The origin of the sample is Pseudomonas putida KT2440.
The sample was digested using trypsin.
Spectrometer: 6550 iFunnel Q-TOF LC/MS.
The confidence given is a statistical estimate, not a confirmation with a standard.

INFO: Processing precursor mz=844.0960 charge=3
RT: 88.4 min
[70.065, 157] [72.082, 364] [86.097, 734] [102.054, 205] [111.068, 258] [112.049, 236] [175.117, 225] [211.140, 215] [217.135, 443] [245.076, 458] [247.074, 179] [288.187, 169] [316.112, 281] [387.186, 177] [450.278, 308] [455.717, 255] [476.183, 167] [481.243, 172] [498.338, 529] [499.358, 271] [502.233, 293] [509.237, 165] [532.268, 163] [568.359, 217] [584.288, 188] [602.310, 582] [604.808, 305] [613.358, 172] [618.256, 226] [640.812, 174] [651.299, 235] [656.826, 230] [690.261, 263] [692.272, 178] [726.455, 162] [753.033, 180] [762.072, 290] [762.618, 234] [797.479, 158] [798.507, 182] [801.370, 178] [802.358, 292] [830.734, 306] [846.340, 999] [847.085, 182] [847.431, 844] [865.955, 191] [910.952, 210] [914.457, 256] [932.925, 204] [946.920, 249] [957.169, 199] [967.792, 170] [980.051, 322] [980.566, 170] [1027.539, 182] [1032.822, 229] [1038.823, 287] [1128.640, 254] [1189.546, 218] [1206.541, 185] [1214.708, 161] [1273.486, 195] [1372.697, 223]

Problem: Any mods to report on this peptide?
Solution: None.

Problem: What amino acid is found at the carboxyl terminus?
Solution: That is arginine (R).

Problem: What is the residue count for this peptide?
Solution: The peptide is 23 residues long.

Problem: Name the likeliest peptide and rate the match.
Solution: ALAMDADILLMDEPFSALDPLIR
How sure: secure

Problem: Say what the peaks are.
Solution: imm L/I at 86.097 | y4 at 498.338 | b5 at 502.233 | b9 at 914.457 | y10 at 1128.640 | y1 at 175.117 | y12 at 1372.697 | imm E at 102.054 | b10 at 1027.539 | b8 at 801.370 | internal-SALD at 387.186 | y5 at 613.358 | y6 at 726.455 | y7 at 797.479 | imm P at 70.065